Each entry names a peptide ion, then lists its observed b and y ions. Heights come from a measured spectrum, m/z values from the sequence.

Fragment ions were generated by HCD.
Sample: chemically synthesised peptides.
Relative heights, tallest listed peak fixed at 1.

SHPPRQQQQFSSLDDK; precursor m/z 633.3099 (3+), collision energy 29
1. 147.113, Intensität 0.09 [y1+]
2. 225.098, Intensität 0.47 [b2+]
3. 262.140, Intensität 0.08 [y2+]
4. 322.151, Intensität 0.02 [b3+]
5. 377.167, Intensität 0.03 [y3+]
6. 544.273, Intensität 0.02 [b9++]
7. 598.283, Intensität 0.01 [y10++]
8. 661.323, Intensität 0.02 [b11++]
9. 664.315, Intensität 0.02 [y6+]
10. 788.889, Intensität 0.08 [y13++]
11. 811.383, Intensität 0.03 [y7+]
12. 818.895, Intensität 0.03 [b14++]
13. 837.416, Intensität 1.00 [y14++]
14. 876.408, Intensität 0.02 [b15++]

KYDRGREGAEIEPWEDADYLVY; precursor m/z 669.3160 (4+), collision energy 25
1. 182.081, Intensität 1.00 [y1+]
2. 281.150, Intensität 0.09 [y2+]
3. 282.150, Intensität 0.01 [b4++]
4. 468.900, Intensität 0.04 [b12+++]
5. 501.251, Intensität 0.02 [b13+++]
6. 557.297, Intensität 0.01 [y4+]
7. 563.278, Intensität 0.03 [b14+++]
8. 606.292, Intensität 0.02 [b15+++]
9. 638.326, Intensität 0.02 [b11++]
10. 644.634, Intensität 0.03 [b16+++]
11. 668.313, Intensität 0.02 [b17+++]
12. 702.847, Intensität 0.17 [b12++]
13. 706.656, Intensität 0.23 [b18+++]
14. 751.373, Intensität 0.03 [b13++]
15. 761.010, Intensität 0.19 [b19+++]
16. 798.705, Intensität 0.14 [b20+++]
17. 831.728, Intensität 0.07 [b21+++]
18. 844.413, Intensität 0.06 [b14++]
19. 908.934, Intensität 0.02 [b15++]
20. 966.448, Intensität 0.01 [b16++]
21. 1059.480, Intensität 0.17 [b18++]
22. 1141.011, Intensität 0.11 [b19++]
23. 1197.553, Intensität 0.07 [b20++]

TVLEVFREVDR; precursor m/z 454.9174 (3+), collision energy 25
1. 175.119, Intensität 0.02 [y1+]
2. 201.123, Intensität 0.10 [b2+]
3. 290.146, Intensität 0.01 [y2+]
4. 314.207, Intensität 0.01 [b3+]
5. 337.683, Intensität 0.01 [y5++]
6. 389.214, Intensität 0.01 [y3+]
7. 411.217, Intensität 0.01 [y6++]
8. 423.248, Intensität 0.01 [b7++]
9. 443.250, Intensität 0.01 [b4+]
10. 460.751, Intensität 0.04 [y7++]
11. 518.257, Intensität 0.01 [y4+]
12. 525.272, Intensität 0.11 [y8++]
13. 581.814, Intensität 1.00 [y9++]
14. 631.349, Intensität 0.05 [y10++]

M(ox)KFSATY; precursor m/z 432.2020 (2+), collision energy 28
1. 182.081, Intensität 1.00 [y1+]
2. 276.138, Intensität 0.09 [b2+]
3. 283.129, Intensität 0.24 [y2+]
4. 291.141, Intensität 0.01 [b5++]
5. 341.665, Intensität 0.02 [b6++]
6. 423.206, Intensität 0.15 [b3+]
7. 510.238, Intensität 0.04 [b4+]
8. 581.275, Intensität 0.20 [b5+]
9. 682.323, Intensität 0.15 [b6+]
10. 716.361, Intensität 0.01 [y6+]

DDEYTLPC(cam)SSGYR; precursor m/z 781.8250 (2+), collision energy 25
1. 175.119, Intensität 0.02 [y1+]
2. 231.061, Intensität 0.05 [b2+]
3. 338.182, Intensität 0.02 [y2+]
4. 360.104, Intensität 0.15 [b3+]
5. 413.679, Intensität 0.02 [y7++]
6. 523.167, Intensität 0.05 [b4+]
7. 624.215, Intensität 0.10 [b5+]
8. 729.298, Intensität 0.02 [y6+]
9. 737.299, Intensität 0.06 [b6+]
10. 826.351, Intensität 1.00 [y7+]
11. 939.435, Intensität 0.17 [y8+]
12. 1040.483, Intensität 0.20 [y9+]
13. 1203.546, Intensität 0.07 [y10+]

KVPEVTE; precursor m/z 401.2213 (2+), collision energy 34
1. 148.060, Intensität 1.00 [y1+]
2. 227.637, Intensität 0.01 [b4++]
3. 228.171, Intensität 0.11 [b2+]
4. 249.108, Intensität 0.62 [y2+]
5. 277.171, Intensität 0.01 [b5++]
6. 325.223, Intensität 0.02 [b3+]
7. 327.695, Intensität 0.02 [b6++]
8. 348.177, Intensität 0.02 [y3+]
9. 454.266, Intensität 0.18 [b4+]
10. 477.219, Intensität 0.01 [y4+]
11. 553.334, Intensität 0.11 [b5+]
12. 574.272, Intensität 0.04 [y5+]
13. 654.382, Intensität 0.02 [b6+]

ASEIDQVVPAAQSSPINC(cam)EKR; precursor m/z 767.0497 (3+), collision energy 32
1. 159.076, Intensität 0.09 [b2+]
2. 175.119, Intensität 0.06 [y1+]
3. 288.119, Intensität 0.26 [b3+]
4. 303.214, Intensität 0.07 [y2+]
5. 401.203, Intensität 0.05 [b4+]
6. 432.257, Intensität 0.01 [y3+]
7. 458.737, Intensität 0.05 [y7++]
8. 502.253, Intensität 0.02 [y8++]
9. 516.230, Intensität 0.04 [b5+]
10. 545.769, Intensität 0.02 [y9++]
11. 592.287, Intensität 0.04 [y4+]
12. 609.798, Intensität 0.02 [y10++]
13. 644.289, Intensität 0.03 [b6+]
14. 645.317, Intensität 0.09 [y11++]
15. 680.836, Intensität 0.05 [y12++]
16. 706.330, Intensität 0.08 [y5+]
17. 729.362, Intensität 1.00 [y13++]
18. 743.357, Intensität 0.05 [b7+]
19. 778.896, Intensität 0.39 [y14++]
20. 819.414, Intensität 0.03 [y6+]
21. 828.430, Intensität 0.07 [y15++]
22. 842.425, Intensität 0.02 [b8+]
23. 892.460, Intensität 0.04 [y16++]
24. 916.467, Intensität 0.30 [y7+]
25. 949.973, Intensität 0.08 [y17++]
26. 1003.499, Intensität 0.14 [y8+]
27. 1006.515, Intensität 0.03 [y18++]
28. 1090.531, Intensität 0.22 [y9+]
29. 1218.590, Intensität 0.10 [y10+]
30. 1289.627, Intensität 0.07 [y11+]
31. 1360.664, Intensität 0.04 [y12+]
32. 1457.717, Intensität 0.36 [y13+]
33. 1556.785, Intensität 0.02 [y14+]

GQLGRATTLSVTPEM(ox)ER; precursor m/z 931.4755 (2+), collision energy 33
1. 175.119, Intensität 1.00 [y1+]
2. 186.087, Intensität 0.34 [b2+]
3. 304.162, Intensität 0.08 [y2+]
4. 451.197, Intensität 0.23 [y3+]
5. 512.294, Intensität 0.32 [b5+]
6. 677.292, Intensität 0.23 [y5+]
7. 684.379, Intensität 0.07 [b7+]
8. 778.340, Intensität 0.08 [y6+]
9. 964.440, Intensität 0.13 [y8+]
10. 985.543, Intensität 0.10 [b10+]
11. 1077.525, Intensität 0.08 [y9+]
12. 1084.611, Intensität 0.38 [b11+]
13. 1185.659, Intensität 0.91 [b12+]
14. 1350.657, Intensität 0.09 [y12+]
15. 1411.754, Intensität 0.32 [b14+]

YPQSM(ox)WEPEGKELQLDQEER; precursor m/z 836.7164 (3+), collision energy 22
1. 175.119, Intensität 0.07 [y1+]
2. 261.123, Intensität 0.14 [b2+]
3. 304.162, Intensität 0.27 [y2+]
4. 389.182, Intensität 0.15 [b3+]
5. 476.214, Intensität 0.13 [b4+]
6. 561.263, Intensität 0.21 [y4+]
7. 623.249, Intensität 0.17 [b5+]
8. 672.841, Intensität 0.34 [y11++]
9. 676.290, Intensität 0.24 [y5+]
10. 739.816, Intensität 0.18 [b12++]
11. 785.889, Intensität 1.00 [y13++]
12. 789.374, Intensität 0.36 [y6+]
13. 796.359, Intensität 0.26 [b13++]
14. 850.410, Intensität 0.17 [y14++]
15. 860.388, Intensität 0.21 [b14++]
16. 916.930, Intensität 0.12 [b15++]
17. 917.432, Intensität 0.50 [y7+]
18. 938.371, Intensität 0.50 [b7+]
19. 943.450, Intensität 0.32 [y15++]
20. 974.443, Intensität 0.28 [b16++]
21. 1016.968, Intensität 0.08 [y16++]
22. 1030.516, Intensität 0.17 [y8+]
23. 1060.484, Intensität 0.32 [y17++]
24. 1102.994, Intensität 0.17 [b18++]
25. 1124.513, Intensität 0.23 [y18++]
26. 1159.559, Intensität 0.15 [y9+]
27. 1164.467, Intensität 0.11 [b9+]

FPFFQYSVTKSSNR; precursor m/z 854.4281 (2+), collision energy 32
1. 175.119, Intensität 0.17 [y1+]
2. 245.128, Intensität 0.64 [b2+]
3. 376.194, Intensität 0.05 [y3+]
4. 392.197, Intensität 0.52 [b3+]
5. 463.226, Intensität 0.30 [y4+]
6. 521.270, Intensität 0.11 [y9++]
7. 539.265, Intensität 0.14 [b4+]
8. 585.299, Intensität 0.04 [y10++]
9. 591.321, Intensität 0.14 [y5+]
10. 658.833, Intensität 0.28 [y11++]
11. 667.324, Intensität 0.19 [b5+]
12. 692.369, Intensität 0.47 [y6+]
13. 732.367, Intensität 0.21 [y12++]
14. 780.894, Intensität 0.83 [y13++]
15. 791.437, Intensität 0.29 [y7+]
16. 878.469, Intensität 0.96 [y8+]
17. 1041.532, Intensität 1.00 [y9+]
18. 1169.591, Intensität 0.73 [y10+]
19. 1316.659, Intensität 0.52 [y11+]
20. 1463.728, Intensität 0.35 [y12+]